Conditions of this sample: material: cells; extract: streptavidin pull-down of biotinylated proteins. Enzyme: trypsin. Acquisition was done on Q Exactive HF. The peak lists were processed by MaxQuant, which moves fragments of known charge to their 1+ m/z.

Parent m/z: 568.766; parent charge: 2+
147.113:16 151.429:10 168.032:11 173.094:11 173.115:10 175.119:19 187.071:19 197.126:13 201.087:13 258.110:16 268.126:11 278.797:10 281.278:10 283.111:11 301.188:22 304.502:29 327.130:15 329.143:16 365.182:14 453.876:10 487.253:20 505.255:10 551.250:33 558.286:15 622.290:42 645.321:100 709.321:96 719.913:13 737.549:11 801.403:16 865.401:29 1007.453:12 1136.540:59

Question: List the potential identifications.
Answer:
1) AAEGVSAADM(+15.99)AK: near certain

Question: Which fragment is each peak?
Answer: y1 at 147.113, AEG internal at 258.110, y3-CH4SO at 301.188, b4 at 329.143, y3 at 365.182, y5-CH4SO at 487.253, y5 at 551.250, y6-CH4SO at 558.286, y6 at 622.290, y7-CH4SO at 645.321, y7 at 709.321, y9-CH4SO at 801.403, y9 at 865.401

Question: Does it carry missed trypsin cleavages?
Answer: Missed cleavages: none.

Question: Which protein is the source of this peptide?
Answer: RNA-binding protein 28 (RBM28, Q9NW13), residues 454 to 465.

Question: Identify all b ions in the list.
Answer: b4.

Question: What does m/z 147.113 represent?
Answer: mz=147.113; ion=y1; description=the last residue (K), charge 1+